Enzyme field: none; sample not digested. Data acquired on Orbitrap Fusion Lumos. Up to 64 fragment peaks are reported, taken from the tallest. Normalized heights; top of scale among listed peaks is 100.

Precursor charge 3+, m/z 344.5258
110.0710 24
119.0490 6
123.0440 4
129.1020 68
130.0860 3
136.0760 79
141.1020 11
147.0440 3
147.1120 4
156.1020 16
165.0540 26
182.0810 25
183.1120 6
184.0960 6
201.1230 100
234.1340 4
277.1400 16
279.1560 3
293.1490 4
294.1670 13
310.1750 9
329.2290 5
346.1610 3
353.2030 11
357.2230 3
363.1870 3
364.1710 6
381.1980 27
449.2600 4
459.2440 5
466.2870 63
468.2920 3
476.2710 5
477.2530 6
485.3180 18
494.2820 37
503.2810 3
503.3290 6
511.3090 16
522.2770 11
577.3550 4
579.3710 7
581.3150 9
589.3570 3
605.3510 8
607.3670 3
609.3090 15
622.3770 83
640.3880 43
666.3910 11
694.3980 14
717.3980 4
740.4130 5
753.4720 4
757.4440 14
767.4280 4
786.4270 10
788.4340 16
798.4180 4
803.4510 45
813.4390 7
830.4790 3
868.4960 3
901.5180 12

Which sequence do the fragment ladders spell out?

Neutral precursor mass: 1030.556 Da, from m/z 344.5258 at charge 3+.

y ions: C-terminus first, starting mass water plus a proton (19.018):
y1 182.0810: +163.0632 = Y
y2 310.1750: +128.0940 = K
y 666.3910: +356.2160 = unidentified residues
y 803.4510: +137.0600 = H
How far from the last y ion to MH+? 228.11 = possibly D + L/I, or E + V, or M + P

Stepping through the b ions from the N-terminus, beginning from a proton (1.007):
b 522.2770: +521.2697 = unidentified residues
b 609.3090: +87.0320 = S
From the final b ion to the full peptide (MH+, water subtracted): 404.24 = unidentified residues

Given the precursor mass, the b ion at 522.2770 and the y ion at 666.3910 break bonds that are 156.10 apart: R
Given the precursor mass, the b ion at 609.3090 and the y ion at 310.1750 break bonds that are 113.09 apart: L/I

That gives [gap 228.11]HRSLKY; these steps do not settle the rest. L = Leu or Ile.

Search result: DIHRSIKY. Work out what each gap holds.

228.11: DI, 228.111 by calculation
Whole peptide: calculated 1030.556 Da, measured 1030.556.

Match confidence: 0.99
Matched peaks:
- imm H, 110.0710
- imm Y, 136.0760
- y_1, 182.0810
- a_2, 201.1230
- y_2-NH3, 293.1490
- y_2, 310.1750
- RSI internal, 357.2230
- HRS-H2O internal, 363.1870
- HRS internal, 381.1980
- RSIK internal, 485.3180
- a_4, 494.2820
- b_4, 522.2770
- a_5, 581.3150
- b_5, 609.3090
- y_5, 666.3910
- y_6-NH3, 786.4270
- y_6, 803.4510